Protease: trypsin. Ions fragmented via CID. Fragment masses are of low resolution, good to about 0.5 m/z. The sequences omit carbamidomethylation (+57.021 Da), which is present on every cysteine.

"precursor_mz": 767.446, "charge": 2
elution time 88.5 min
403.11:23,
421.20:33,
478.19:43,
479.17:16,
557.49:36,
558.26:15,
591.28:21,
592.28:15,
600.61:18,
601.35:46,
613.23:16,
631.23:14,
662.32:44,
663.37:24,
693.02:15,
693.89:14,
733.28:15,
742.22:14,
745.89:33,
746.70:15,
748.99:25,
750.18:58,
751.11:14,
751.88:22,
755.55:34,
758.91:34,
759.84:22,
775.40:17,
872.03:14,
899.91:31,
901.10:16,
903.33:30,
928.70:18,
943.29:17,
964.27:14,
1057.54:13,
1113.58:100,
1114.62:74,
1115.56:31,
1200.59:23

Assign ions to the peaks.
- 1113.58: y10
- 1114.62: y10 13C
- 601.35: y11 2+
- 662.32: y6
- 478.19: y4
- 557.49: y10 2+
- 758.91: prec-H2O 2+
- 421.20: y3
- 903.33: y8
- 663.37: y6 13C
- 403.11: b4-H2O
- 1200.59: y11
- 591.28: y5
- 775.40: y7
- 479.17: y4 13C
- 613.23: b6-H2O
- 631.23: b6
- 742.22: b7-NH3

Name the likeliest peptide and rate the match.
YGLSPIQLALGFVR - very strong, 99%

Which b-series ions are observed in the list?
b6.